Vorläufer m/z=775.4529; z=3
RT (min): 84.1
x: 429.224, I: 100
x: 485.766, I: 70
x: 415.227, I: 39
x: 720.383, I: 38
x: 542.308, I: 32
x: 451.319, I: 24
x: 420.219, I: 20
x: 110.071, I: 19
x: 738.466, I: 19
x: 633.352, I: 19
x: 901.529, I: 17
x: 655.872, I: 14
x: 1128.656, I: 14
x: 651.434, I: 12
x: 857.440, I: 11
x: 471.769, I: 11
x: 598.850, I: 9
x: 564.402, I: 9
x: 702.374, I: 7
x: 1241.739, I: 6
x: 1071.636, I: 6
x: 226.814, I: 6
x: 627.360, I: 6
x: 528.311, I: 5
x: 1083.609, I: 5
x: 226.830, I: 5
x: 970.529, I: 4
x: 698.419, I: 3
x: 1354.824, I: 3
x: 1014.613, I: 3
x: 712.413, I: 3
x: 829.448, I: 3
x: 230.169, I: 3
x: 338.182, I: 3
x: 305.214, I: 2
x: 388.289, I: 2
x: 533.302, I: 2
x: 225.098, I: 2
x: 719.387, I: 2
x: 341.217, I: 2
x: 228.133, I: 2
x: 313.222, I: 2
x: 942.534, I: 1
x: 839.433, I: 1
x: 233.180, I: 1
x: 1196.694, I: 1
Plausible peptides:
  (+304.21)-NVDSHLLLGGLYSSLK(+304.21) - confident, 99%
Modifications: a TMTpro tag on the N-terminus and a TMTpro tag on K16
Calculated mass: 2323.3397 Da
Matched intensity: 86%
Backbone bonds with an ion: 13 of 15
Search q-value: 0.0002
Source protein: Uncharacterized protein (Bd0225, Q6MR73)
Position in protein: 140-155
Observed mass: 2323.337 Da
Order not fixed by the main ion series: N1-D3
Labelled peaks:
| m/z | ion |
|---|---|
| 110.071 | immonium H |
| 225.098 | internal-SH |
| 228.133 | internal-LGG |
| 305.214 | cleaved tag |
| 338.182 | internal-SHL |
| 341.217 | internal-LLGG |
| 420.219 | b5-H2O²⁺ |
| 429.224 | b5²⁺ |
| 451.319 | y1 |
| 485.766 | b6²⁺ |
| 533.302 | b7-H2O²⁺ |
| 542.308 | b7²⁺ |
| 564.402 | y2 |
| 598.850 | b8²⁺ |
| 627.360 | b9²⁺ |
| 633.352 | b3 |
| 651.434 | y3 |
| 655.872 | b10²⁺ |
| 702.374 | b4-H2O |
| 712.413 | b11²⁺ |
| 720.383 | b4 |
| 738.466 | y4 |
| 829.448 | a5 |
| 839.433 | b5-H2O |
| 857.440 | b5 |
| 901.529 | y5 |
| 942.534 | a6 |
| 970.529 | b6 |
| 1014.613 | y6 |
| 1071.636 | y7 |
| 1083.609 | b7 |
| 1128.656 | y8 |
| 1196.694 | b8 |
| 1241.739 | y9 |
| 1354.824 | y10 |

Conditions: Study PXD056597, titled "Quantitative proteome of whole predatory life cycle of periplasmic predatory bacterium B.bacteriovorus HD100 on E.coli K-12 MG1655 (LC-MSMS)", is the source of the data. In terms of species, the sample is from Bdellovibrio bacteriovorus HD100. The sample: strain: HD100 and K-12 MG1655; material: cell pellet; genotype: wild type; medium: Ca/HEPES buffer. Digestion enzyme: trypsin. Recorded on Orbitrap Fusion Lumos.